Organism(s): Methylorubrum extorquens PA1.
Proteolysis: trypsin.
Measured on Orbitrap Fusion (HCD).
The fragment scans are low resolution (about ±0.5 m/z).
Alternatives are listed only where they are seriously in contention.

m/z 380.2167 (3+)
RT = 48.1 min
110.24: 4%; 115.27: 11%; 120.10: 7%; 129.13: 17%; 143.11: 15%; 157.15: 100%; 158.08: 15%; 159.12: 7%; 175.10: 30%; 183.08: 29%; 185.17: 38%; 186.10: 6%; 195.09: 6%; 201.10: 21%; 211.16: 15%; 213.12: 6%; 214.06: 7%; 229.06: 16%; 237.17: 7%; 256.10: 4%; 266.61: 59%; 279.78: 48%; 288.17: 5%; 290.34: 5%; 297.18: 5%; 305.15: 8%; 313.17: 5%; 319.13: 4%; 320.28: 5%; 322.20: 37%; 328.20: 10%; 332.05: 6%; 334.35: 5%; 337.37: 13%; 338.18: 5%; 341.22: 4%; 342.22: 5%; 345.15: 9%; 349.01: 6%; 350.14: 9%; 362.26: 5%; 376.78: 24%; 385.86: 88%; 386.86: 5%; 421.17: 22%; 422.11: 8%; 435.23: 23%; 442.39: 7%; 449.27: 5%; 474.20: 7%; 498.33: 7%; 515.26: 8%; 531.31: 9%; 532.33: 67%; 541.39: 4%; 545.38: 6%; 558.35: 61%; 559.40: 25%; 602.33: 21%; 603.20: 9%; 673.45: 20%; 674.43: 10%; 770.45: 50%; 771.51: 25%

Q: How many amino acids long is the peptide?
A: Peptide length = 10 residues.

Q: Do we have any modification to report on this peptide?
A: The answer is no.

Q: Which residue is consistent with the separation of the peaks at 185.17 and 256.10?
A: Peak-to-peak difference 70.93; matches alanine (A), residue mass 71.04.

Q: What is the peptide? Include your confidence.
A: {"LAALPDHVFR": "99%"}

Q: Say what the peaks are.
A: 175.10 is y(1), 322.20 is y(2), 421.17 is y(3), 211.16 is y(3) 2+, 558.35 is y(4), 279.78 is y(4) 2+, 673.45 is y(5), 337.37 is y(5) 2+, 770.45 is y(6), 385.86 is y(6) 2+, 442.39 is y(7) 2+, 185.17 is b(2), 256.10 is b(3), 305.15 is y(2)-NH3, 328.20 is y(5)-H2O 2+, 376.78 is y(6)-H2O 2+, 157.15 is a(2) or y(1)-H2O, 110.24 is imm. H, 120.10 is imm. F, 422.11 is y(3) iso1, 559.40 is y(4) iso1, 674.43 is y(5) iso1, 771.51 is y(6) iso1

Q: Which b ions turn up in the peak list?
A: b2 and b3.